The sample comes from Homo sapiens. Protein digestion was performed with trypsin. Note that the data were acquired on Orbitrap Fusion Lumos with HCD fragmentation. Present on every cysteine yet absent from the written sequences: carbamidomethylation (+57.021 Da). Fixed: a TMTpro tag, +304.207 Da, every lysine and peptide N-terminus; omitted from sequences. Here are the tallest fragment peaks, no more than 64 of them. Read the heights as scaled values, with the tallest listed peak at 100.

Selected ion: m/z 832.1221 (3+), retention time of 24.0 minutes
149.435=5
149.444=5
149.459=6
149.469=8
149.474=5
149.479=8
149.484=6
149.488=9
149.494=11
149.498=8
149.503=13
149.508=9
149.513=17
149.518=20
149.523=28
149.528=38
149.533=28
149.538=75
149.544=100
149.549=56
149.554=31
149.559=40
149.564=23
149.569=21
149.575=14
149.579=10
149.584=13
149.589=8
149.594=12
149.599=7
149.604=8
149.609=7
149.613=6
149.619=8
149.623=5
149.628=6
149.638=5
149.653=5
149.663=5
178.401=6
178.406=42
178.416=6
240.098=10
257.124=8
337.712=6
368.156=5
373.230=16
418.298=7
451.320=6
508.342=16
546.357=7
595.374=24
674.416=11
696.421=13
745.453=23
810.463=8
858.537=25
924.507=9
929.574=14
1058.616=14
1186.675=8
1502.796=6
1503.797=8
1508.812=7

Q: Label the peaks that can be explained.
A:
ion	m/z
b1	418.298
y1	451.320
y2	508.342
b2	546.357
y3	595.374
b3	674.416
y4	696.421
b4	745.453
y5	810.463
b5	858.537
y6	924.507
b6	929.574
b7	1058.616
b8	1186.675

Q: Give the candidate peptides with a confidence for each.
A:
1. LQQALAEQQQQNNTSGK (confidence 99%)